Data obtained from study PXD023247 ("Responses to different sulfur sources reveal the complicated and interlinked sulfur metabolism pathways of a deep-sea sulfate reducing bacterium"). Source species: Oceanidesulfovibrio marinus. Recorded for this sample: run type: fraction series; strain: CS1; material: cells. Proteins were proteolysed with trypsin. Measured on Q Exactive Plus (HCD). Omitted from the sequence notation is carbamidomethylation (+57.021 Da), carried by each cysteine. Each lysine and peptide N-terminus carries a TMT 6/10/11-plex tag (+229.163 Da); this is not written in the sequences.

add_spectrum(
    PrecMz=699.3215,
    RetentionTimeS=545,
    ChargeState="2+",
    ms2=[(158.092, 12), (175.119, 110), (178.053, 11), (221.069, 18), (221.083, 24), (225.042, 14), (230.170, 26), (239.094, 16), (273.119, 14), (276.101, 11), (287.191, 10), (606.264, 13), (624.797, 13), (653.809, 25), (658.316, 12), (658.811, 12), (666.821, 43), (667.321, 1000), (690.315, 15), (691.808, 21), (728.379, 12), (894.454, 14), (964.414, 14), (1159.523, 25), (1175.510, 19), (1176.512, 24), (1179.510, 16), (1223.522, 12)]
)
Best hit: GM[Oxidation]AASEQGMDR
Assignment confidence: strong, 90%
Formula: C51[13C]4H93N16[15N]O21S2
Share of listed intensity explained: 81%
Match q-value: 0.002
Protein: Uridylate kinase (pyrH, A0ABX6NEZ3)
Location: 60-70
Species: Oceanidesulfovibrio marinus
Measured neutral mass: 1396.628 Da
Stretches of unproven order: A3-E6, Q7-D10
Marked peaks:
mz,ion
175.119,y1 +R
606.264,y5
964.414,y9
287.191,b1 +G
1223.522,b10
158.092,y1-NH3
273.119,y2-NH3
728.379,b6-CH4SO
1159.523,b10-CH4SO
667.321,p-CH4SO++
690.315,p-H2O++
230.170,tag ion